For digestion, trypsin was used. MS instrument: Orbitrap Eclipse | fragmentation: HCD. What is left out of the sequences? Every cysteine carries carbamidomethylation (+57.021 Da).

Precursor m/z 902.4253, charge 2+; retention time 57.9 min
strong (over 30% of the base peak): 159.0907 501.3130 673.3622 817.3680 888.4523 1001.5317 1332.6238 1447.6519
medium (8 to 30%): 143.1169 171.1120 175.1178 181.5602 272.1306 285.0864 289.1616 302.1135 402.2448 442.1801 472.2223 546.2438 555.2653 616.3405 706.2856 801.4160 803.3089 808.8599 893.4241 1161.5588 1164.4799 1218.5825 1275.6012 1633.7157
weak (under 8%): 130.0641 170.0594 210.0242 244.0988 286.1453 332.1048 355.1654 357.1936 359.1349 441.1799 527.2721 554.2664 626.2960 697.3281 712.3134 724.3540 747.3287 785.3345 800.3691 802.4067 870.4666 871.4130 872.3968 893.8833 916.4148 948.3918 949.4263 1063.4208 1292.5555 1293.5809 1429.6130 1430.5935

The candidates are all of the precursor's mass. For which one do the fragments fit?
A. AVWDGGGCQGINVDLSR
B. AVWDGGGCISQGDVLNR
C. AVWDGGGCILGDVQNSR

Option B. In terms of matched b and y ions, the counts are 14 for A, 20 for B and 15 for C.

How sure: very strong
What each peak is: {"175.1178": "y1+ +R", "289.1616": "y2+ +N", "402.2448": "y3+ +L", "501.3130": "y4+ +V", "616.3405": "y5+ +D", "673.3622": "y6+ +G", "801.4160": "y7+ +Q", "888.4523": "y8+ +S", "1001.5317": "y9+ +I", "1161.5588": "y10+ +C", "1218.5825": "y11+ +G", "1275.6012": "y12+ +G", "1332.6238": "y13+ +G", "1447.6519": "y14+ +D", "1633.7157": "y15+ +W", "817.3680": "y15++", "171.1120": "b2+ +AV", "357.1936": "b3+ +W", "472.2223": "b4+ +D", "803.3089": "b8+", "272.1306": "y2-NH3+", "871.4130": "y8-NH3+", "808.8599": "y15-NH3++", "143.1169": "a2+", "893.4241": "precursor-H2O++", "302.1135": "int. WD", "359.1349": "int. WDG", "159.0907": "imm. W"}